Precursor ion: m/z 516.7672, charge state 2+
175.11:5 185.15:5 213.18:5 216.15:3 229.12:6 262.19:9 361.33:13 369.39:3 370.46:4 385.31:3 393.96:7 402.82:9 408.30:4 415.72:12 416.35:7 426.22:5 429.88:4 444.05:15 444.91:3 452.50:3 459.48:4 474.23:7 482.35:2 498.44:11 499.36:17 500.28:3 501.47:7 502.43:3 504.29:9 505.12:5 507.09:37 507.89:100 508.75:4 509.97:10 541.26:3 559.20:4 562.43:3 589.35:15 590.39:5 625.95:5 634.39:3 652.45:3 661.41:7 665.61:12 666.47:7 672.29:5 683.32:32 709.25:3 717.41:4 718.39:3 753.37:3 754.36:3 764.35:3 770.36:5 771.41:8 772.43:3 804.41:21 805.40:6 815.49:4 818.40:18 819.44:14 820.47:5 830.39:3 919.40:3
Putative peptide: LDSQDIVSR
Probability correct: 99%
Mods: none
Calculated monoisotopic mass: 1031.5247 Da
Precursor error: -4.7 ppm
Matched intensity: 42%
Cleavages seen: 8 of 8
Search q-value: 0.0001
Precursor neutral mass: 1031.520 Da
Residues the ladder does not order: none
Peak annotations:
507.89	parent-H2O++
804.41	y7
589.35	y5
361.33	y3
262.19	y2
402.82	y7++
771.41	b7
474.23	y4
229.12	b2
805.40	y7 M+1
590.39	y5 M+1
672.29	b6
426.22	b4-H2O
175.11	y1
717.41	y6
559.20	b5
919.40	y8
753.37	b7-H2O
541.26	b5-H2O
772.43	b7 M+1
830.39	a8

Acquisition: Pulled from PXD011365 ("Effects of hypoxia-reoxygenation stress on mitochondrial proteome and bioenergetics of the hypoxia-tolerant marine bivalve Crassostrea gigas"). The sample was prepared from Magallana gigas. Gill mitochondria isolated; total proteins separated by 1D PAGE and in-gel trypsin digested (LTQ Orbitrap Classic), or phosphoproteins enriched with Pro-Q Diamond, short 1D PAGE cleanup, in-gel digestion, StageTips; C18 nanoLC, data-dependent CID MS/MS on LTQ Orbitrap Velos. Experimental condition: material: gill mitochondria; extract: phosphoprotein-enriched mitochondrial proteins. Digest: trypsin. Fragmentation mode: CID. MS2 resolution: low (0.5 m/z tolerance).